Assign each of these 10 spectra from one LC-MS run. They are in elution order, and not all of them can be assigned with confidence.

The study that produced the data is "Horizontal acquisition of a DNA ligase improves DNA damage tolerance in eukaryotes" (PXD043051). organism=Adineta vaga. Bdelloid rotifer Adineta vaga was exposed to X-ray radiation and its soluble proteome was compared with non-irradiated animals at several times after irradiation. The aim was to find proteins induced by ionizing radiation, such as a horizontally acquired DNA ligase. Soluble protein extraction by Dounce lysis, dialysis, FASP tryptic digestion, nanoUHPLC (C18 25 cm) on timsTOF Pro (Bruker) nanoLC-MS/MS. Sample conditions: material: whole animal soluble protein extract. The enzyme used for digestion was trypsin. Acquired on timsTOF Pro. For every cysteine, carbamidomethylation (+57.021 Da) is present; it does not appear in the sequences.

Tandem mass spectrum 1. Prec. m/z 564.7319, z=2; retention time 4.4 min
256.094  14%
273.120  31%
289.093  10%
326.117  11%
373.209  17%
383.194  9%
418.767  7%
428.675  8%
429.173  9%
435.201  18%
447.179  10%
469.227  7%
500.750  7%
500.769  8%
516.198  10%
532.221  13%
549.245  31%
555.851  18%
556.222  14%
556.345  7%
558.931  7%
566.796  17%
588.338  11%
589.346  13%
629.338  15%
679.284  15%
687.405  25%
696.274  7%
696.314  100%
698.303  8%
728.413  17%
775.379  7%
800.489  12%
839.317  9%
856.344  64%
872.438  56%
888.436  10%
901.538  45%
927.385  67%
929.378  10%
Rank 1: SNACFNCQK
Reliability: 99%
Modified residues: only the fixed ones
Calculated monoisotopic mass: 1127.4488 Da
Cleavages seen: 5 of 8
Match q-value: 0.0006
Assigned peaks:
256.094  14% (b3-NH3)
273.120  31% (b3)
289.093  10% (?)
326.117  11% (?)
373.209  17% (?)
383.194  9% (?)
418.767  7% (?)
428.675  8% (y6²⁺)
429.173  9% (y6²⁺ M+1)
435.201  18% (y3)
447.179  10% (?)
469.227  7% (?)
500.750  7% (?)
500.769  8% (?)
516.198  10% (?)
532.221  13% (y4-NH3)
549.245  31% (y4)
555.851  18% (?)
556.222  14% (prec-NH3²⁺)
556.345  7% (?)
558.931  7% (?)
566.796  17% (?)
588.338  11% (?)
589.346  13% (?)
629.338  15% (?)
679.284  15% (y5-NH3)
687.405  25% (?)
696.274  7% (?)
696.314  100% (y5)
698.303  8% (?)
728.413  17% (?)
775.379  7% (?)
800.489  12% (?)
839.317  9% (y6-NH3)
856.344  64% (y6)
872.438  56% (?)
888.436  10% (?)
901.538  45% (?)
927.385  67% (y7)
929.378  10% (?)

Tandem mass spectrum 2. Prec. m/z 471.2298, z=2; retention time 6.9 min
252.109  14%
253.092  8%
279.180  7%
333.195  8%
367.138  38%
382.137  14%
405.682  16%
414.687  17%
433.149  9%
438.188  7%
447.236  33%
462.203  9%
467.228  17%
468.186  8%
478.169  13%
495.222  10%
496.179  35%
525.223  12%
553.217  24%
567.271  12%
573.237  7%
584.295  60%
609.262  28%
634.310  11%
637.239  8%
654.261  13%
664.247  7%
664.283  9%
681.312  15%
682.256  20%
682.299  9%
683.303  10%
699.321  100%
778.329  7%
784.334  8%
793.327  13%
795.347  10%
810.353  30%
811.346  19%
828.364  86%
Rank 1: LEDHNWK
Reliability: 99%
Modified residues: none
Calculated monoisotopic mass: 940.4403 Da
Cleavages seen: 6 of 6
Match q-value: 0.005
Assigned peaks:
252.109  14% (internal-HN)
253.092  8% (internal-DH)
279.180  7% (?)
333.195  8% (y2)
367.138  38% (internal-DHN)
382.137  14% (internal-EDH)
405.682  16% (y6-H2O²⁺)
414.687  17% (y6²⁺)
433.149  9% (?)
438.188  7% (internal-HNW)
447.236  33% (y3)
462.203  9% (?)
467.228  17% (a4)
468.186  8% (?)
478.169  13% (?)
495.222  10% (b4)
496.179  35% (internal-EDHN)
525.223  12% (?)
553.217  24% (internal-DHNW)
567.271  12% (y4-NH3)
573.237  7% (?)
584.295  60% (y4)
609.262  28% (b5)
634.310  11% (?)
637.239  8% (?)
654.261  13% (?)
664.247  7% (?)
664.283  9% (?)
681.312  15% (y5-H2O)
682.256  20% (?)
682.299  9% (y5-NH3)
683.303  10% (?)
699.321  100% (y5)
778.329  7% (b6-NH3)
784.334  8% (?)
793.327  13% (?)
795.347  10% (b6)
810.353  30% (y6-H2O)
811.346  19% (y6-NH3)
828.364  86% (y6)

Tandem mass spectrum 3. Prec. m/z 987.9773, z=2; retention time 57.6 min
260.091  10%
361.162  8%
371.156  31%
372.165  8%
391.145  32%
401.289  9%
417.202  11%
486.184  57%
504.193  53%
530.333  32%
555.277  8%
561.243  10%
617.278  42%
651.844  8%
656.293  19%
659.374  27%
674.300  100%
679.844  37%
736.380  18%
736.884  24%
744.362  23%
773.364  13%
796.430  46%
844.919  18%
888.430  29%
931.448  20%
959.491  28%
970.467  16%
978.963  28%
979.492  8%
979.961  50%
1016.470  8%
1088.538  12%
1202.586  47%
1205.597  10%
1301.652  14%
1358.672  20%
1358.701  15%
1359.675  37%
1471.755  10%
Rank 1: (+42.01)-ASSTDLGVNEYHEEIIR
Reliability: 99%
Modified residues: acetylation on the N-terminus
Calculated monoisotopic mass: 1973.9330 Da
Cleavages seen: 11 of 16
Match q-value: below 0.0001
Assigned peaks:
260.091  10% (?)
361.162  8% (?)
371.156  31% (b4-H2O)
372.165  8% (?)
391.145  32% (internal-SSTD)
401.289  9% (y3)
417.202  11% (internal-STDL)
486.184  57% (b5-H2O)
504.193  53% (b5)
530.333  32% (y4)
555.277  8% (?)
561.243  10% (?)
617.278  42% (b6)
651.844  8% (?)
656.293  19% (b7-H2O)
659.374  27% (y5)
674.300  100% (b7)
679.844  37% (y11²⁺)
736.380  18% (y12²⁺)
736.884  24% (y12²⁺ M+1)
744.362  23% (?)
773.364  13% (b8)
796.430  46% (y6)
844.919  18% (?)
888.430  29% (?)
931.448  20% (y16²⁺)
959.491  28% (y7)
970.467  16% (?)
978.963  28% (prec-H2O²⁺)
979.492  8% (?)
979.961  50% (?)
1016.470  8% (b10)
1088.538  12% (y8)
1202.586  47% (y9)
1205.597  10% (?)
1301.652  14% (y10)
1358.672  20% (y11)
1358.701  15% (?)
1359.675  37% (?)
1471.755  10% (y12)

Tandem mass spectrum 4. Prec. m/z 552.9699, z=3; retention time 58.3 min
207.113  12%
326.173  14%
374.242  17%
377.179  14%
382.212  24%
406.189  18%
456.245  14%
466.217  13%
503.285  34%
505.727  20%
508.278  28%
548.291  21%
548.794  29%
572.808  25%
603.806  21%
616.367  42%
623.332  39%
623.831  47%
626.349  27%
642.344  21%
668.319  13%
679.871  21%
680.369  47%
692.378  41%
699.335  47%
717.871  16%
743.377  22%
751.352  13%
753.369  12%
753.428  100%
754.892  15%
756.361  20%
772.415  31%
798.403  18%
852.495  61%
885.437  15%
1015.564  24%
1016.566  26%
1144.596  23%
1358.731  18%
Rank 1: IGQLTEYVHLENIK
Reliability: 99%
Modified residues: none
Calculated monoisotopic mass: 1655.8883 Da
Cleavages seen: 10 of 13
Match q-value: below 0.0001
Assigned peaks:
207.113  12% (?)
326.173  14% (?)
374.242  17% (y3)
377.179  14% (?)
382.212  24% (?)
406.189  18% (?)
456.245  14% (?)
466.217  13% (?)
503.285  34% (y4)
505.727  20% (?)
508.278  28% (y8²⁺)
548.291  21% (?)
548.794  29% (?)
572.808  25% (y9²⁺)
603.806  21% (?)
616.367  42% (y5)
623.332  39% (y10²⁺)
623.831  47% (y10²⁺ M+1)
626.349  27% (?)
642.344  21% (b6)
668.319  13% (?)
679.871  21% (y11²⁺)
680.369  47% (?)
692.378  41% (?)
699.335  47% (?)
717.871  16% (?)
743.377  22% (?)
751.352  13% (?)
753.369  12% (?)
753.428  100% (y6)
754.892  15% (?)
756.361  20% (?)
772.415  31% (y13²⁺)
798.403  18% (?)
852.495  61% (y7)
885.437  15% (?)
1015.564  24% (y8)
1016.566  26% (y8 M+1)
1144.596  23% (y9)
1358.731  18% (y11)

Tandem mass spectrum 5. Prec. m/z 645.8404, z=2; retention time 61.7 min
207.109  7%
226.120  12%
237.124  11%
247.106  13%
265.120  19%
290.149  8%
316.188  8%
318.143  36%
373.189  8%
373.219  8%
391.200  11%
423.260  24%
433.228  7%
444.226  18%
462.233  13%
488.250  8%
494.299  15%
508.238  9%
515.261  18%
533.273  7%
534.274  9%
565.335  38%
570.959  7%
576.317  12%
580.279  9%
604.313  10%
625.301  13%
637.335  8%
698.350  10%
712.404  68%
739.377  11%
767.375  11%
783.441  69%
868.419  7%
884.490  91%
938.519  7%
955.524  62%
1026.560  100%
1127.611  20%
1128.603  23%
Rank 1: YTAATAFAAYLK
Reliability: 99%
Modified residues: none
Calculated monoisotopic mass: 1289.6656 Da
Cleavages seen: 9 of 11
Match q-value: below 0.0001
Assigned peaks:
207.109  7% (?)
226.120  12% (?)
237.124  11% (a2)
247.106  13% (b2-H2O)
265.120  19% (b2)
290.149  8% (internal-AFA)
316.188  8% (?)
318.143  36% (b3-H2O)
373.189  8% (?)
373.219  8% (?)
391.200  11% (internal-ATAF)
423.260  24% (y3)
433.228  7% (?)
444.226  18% (?)
462.233  13% (?)
488.250  8% (?)
494.299  15% (y4)
508.238  9% (b5)
515.261  18% (?)
533.273  7% (?)
534.274  9% (?)
565.335  38% (y5)
570.959  7% (?)
576.317  12% (?)
580.279  9% (?)
604.313  10% (?)
625.301  13% (?)
637.335  8% (prec-NH3²⁺)
698.350  10% (?)
712.404  68% (y6)
739.377  11% (?)
767.375  11% (?)
783.441  69% (y7)
868.419  7% (b9)
884.490  91% (y8)
938.519  7% (?)
955.524  62% (y9)
1026.560  100% (y10)
1127.611  20% (y11)
1128.603  23% (?)

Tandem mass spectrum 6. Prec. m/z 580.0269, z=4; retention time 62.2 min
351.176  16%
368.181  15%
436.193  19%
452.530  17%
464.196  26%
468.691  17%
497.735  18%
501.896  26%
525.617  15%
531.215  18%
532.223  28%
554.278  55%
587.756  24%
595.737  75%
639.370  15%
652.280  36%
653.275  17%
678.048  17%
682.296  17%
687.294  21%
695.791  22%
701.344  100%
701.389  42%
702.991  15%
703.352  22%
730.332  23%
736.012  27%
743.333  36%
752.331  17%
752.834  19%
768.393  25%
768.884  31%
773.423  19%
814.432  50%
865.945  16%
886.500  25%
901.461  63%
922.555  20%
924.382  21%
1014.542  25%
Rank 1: LPNAEHSCAGHEISLFFTMR
Reliability: 45%
Competing matches: LPNAEHSCAGHEISIFFTMR, probability 45%
Assigned peaks, assuming the first:
351.176  16% (y5²⁺)
368.181  15% (?)
436.193  19% (?)
452.530  17% (?)
464.196  26% (?)
468.691  17% (?)
497.735  18% (?)
501.896  26% (b14³⁺)
525.617  15% (?)
531.215  18% (?)
532.223  28% (?)
554.278  55% (y4)
587.756  24% (b11²⁺)
595.737  75% (?)
639.370  15% (?)
652.280  36% (b12²⁺)
653.275  17% (?)
678.048  17% (?)
682.296  17% (?)
687.294  21% (?)
695.791  22% (?)
701.344  100% (y5)
701.389  42% (?)
702.991  15% (y18³⁺)
703.352  22% (?)
730.332  23% (?)
736.012  27% (?)
743.333  36% (b14-H2O²⁺)
752.331  17% (b14²⁺)
752.834  19% (b14²⁺ M+1)
768.393  25% (?)
768.884  31% (?)
773.423  19% (?)
814.432  50% (y6)
865.945  16% (?)
886.500  25% (?)
901.461  63% (y7)
922.555  20% (?)
924.382  21% (?)
1014.542  25% (y8)

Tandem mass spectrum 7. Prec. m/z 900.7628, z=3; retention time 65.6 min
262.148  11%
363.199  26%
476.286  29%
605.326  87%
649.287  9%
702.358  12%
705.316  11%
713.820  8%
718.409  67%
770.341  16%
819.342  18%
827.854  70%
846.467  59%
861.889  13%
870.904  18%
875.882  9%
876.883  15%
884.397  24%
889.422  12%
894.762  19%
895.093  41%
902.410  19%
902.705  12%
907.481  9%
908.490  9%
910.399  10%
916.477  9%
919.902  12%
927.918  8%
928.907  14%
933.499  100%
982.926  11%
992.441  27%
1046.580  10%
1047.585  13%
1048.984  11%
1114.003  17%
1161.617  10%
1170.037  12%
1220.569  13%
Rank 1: LNGVIHCIDDCQNDLSQLELTSR
Reliability: 99%
Modified residues: only the fixed ones
Calculated monoisotopic mass: 2699.2643 Da
Cleavages seen: 11 of 22
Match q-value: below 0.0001
Assigned peaks:
262.148  11% (y2)
363.199  26% (y3)
476.286  29% (y4)
605.326  87% (y5)
649.287  9% (b11²⁺)
702.358  12% (y12²⁺)
705.316  11% (?)
713.820  8% (?)
718.409  67% (y6)
770.341  16% (b13²⁺)
819.342  18% (b14-NH3²⁺)
827.854  70% (b14²⁺)
846.467  59% (y7)
861.889  13% (?)
870.904  18% (?)
875.882  9% (b15-NH3²⁺)
876.883  15% (?)
884.397  24% (b15²⁺)
889.422  12% (?)
894.762  19% (prec-H2O³⁺)
895.093  41% (prec-NH3³⁺)
902.410  19% (?)
902.705  12% (?)
907.481  9% (b8)
908.490  9% (b8 M+1)
910.399  10% (?)
916.477  9% (y8-NH3)
919.902  12% (?)
927.918  8% (b16²⁺)
928.907  14% (?)
933.499  100% (y8)
982.926  11% (b17-H2O²⁺)
992.441  27% (?)
1046.580  10% (y9)
1047.585  13% (y9 M+1)
1048.984  11% (?)
1114.003  17% (?)
1161.617  10% (y10)
1170.037  12% (?)
1220.569  13% (?)

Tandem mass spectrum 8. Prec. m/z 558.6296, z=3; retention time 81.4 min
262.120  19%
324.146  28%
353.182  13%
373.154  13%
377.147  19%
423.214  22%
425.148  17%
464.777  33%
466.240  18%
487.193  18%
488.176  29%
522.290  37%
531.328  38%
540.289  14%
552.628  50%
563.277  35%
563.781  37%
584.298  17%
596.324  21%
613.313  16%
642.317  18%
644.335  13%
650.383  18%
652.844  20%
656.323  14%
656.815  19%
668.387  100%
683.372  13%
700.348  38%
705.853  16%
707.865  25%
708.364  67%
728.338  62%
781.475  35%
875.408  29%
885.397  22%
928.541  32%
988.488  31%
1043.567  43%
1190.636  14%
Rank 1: QIQNFDFLHWVVK
Reliability: 99%
Modified residues: none
Calculated monoisotopic mass: 1672.8726 Da
Cleavages seen: 7 of 12
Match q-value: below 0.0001
Assigned peaks:
262.120  19% (internal-NF)
324.146  28% (internal-HW)
353.182  13% (b3-NH3)
373.154  13% (?)
377.147  19% (internal-NFD)
423.214  22% (internal-HWV)
425.148  17% (?)
464.777  33% (y7²⁺)
466.240  18% (b4-H2O)
487.193  18% (?)
488.176  29% (?)
522.290  37% (y8²⁺)
531.328  38% (y4)
540.289  14% (?)
552.628  50% (prec-H2O³⁺)
563.277  35% (b9-H2O²⁺)
563.781  37% (b9-H2O²⁺ M+1)
584.298  17% (internal-FLHW)
596.324  21% (?)
613.313  16% (b5-H2O)
642.317  18% (?)
644.335  13% (y10-NH3²⁺)
650.383  18% (?)
652.844  20% (y10²⁺)
656.323  14% (b10-H2O²⁺)
656.815  19% (b10-NH3²⁺)
668.387  100% (y5)
683.372  13% (?)
700.348  38% (?)
705.853  16% (b11-H2O²⁺)
707.865  25% (y11-H2O²⁺)
708.364  67% (y11-NH3²⁺)
728.338  62% (b6-H2O)
781.475  35% (y6)
875.408  29% (b7-H2O)
885.397  22% (?)
928.541  32% (y7)
988.488  31% (b8-H2O)
1043.567  43% (y8)
1190.636  14% (y9)

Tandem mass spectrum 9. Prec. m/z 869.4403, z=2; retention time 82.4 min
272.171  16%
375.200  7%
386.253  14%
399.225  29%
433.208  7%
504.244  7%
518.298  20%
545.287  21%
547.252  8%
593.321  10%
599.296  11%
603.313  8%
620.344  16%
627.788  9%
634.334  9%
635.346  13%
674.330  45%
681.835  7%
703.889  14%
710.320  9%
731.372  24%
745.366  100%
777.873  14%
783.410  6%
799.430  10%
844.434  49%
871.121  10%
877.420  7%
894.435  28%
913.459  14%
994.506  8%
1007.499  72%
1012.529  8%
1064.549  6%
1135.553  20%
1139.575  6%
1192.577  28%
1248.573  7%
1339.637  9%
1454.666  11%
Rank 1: ALVDFGQYVAECLPR
Reliability: 99%
Modified residues: only the fixed ones
Calculated monoisotopic mass: 1736.8556 Da
Cleavages seen: 10 of 14
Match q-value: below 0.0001
Assigned peaks:
272.171  16% (y2)
375.200  7% (?)
386.253  14% (?)
399.225  29% (b4)
433.208  7% (?)
504.244  7% (?)
518.298  20% (?)
545.287  21% (y4)
547.252  8% (?)
593.321  10% (?)
599.296  11% (?)
603.313  8% (b6)
620.344  16% (?)
627.788  9% (?)
634.334  9% (?)
635.346  13% (?)
674.330  45% (y5)
681.835  7% (?)
703.889  14% (?)
710.320  9% (?)
731.372  24% (b7)
745.366  100% (y6)
777.873  14% (?)
783.410  6% (?)
799.430  10% (?)
844.434  49% (y7)
871.121  10% (?)
877.420  7% (b8-NH3)
894.435  28% (b8)
913.459  14% (?)
994.506  8% (?)
1007.499  72% (y8)
1012.529  8% (?)
1064.549  6% (b10)
1135.553  20% (y9)
1139.575  6% (?)
1192.577  28% (y10)
1248.573  7% (?)
1339.637  9% (y11)
1454.666  11% (y12)

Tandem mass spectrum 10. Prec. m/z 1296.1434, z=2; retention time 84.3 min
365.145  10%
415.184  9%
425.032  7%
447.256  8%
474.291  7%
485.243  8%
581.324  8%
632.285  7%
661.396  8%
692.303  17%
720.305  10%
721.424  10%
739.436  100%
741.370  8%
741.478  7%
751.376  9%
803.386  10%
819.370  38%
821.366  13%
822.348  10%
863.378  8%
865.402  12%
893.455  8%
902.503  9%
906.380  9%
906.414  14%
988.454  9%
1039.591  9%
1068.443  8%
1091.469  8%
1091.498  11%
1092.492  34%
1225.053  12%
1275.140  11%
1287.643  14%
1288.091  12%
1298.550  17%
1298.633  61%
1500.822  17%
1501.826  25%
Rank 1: MPNVDYVSNAPPSVFAYPPALVDK
Reliability: 90%
Modified residues: none
Calculated monoisotopic mass: 2590.2778 Da
Cleavages seen: 7 of 23
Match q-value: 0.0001
Assigned peaks:
365.145  10% (?)
415.184  9% (?)
425.032  7% (?)
447.256  8% (?)
474.291  7% (y4)
485.243  8% (?)
581.324  8% (?)
632.285  7% (?)
661.396  8% (?)
692.303  17% (?)
720.305  10% (b6)
721.424  10% (y7-H2O)
739.436  100% (y7)
741.370  8% (?)
741.478  7% (?)
751.376  9% (?)
803.386  10% (?)
819.370  38% (b7)
821.366  13% (?)
822.348  10% (?)
863.378  8% (?)
865.402  12% (?)
893.455  8% (?)
902.503  9% (y8)
906.380  9% (?)
906.414  14% (b8)
988.454  9% (?)
1039.591  9% (?)
1068.443  8% (?)
1091.469  8% (b10)
1091.498  11% (?)
1092.492  34% (?)
1225.053  12% (?)
1275.140  11% (?)
1287.643  14% (prec-NH3²⁺)
1288.091  12% (?)
1298.550  17% (?)
1298.633  61% (?)
1500.822  17% (y14)
1501.826  25% (y14 M+1)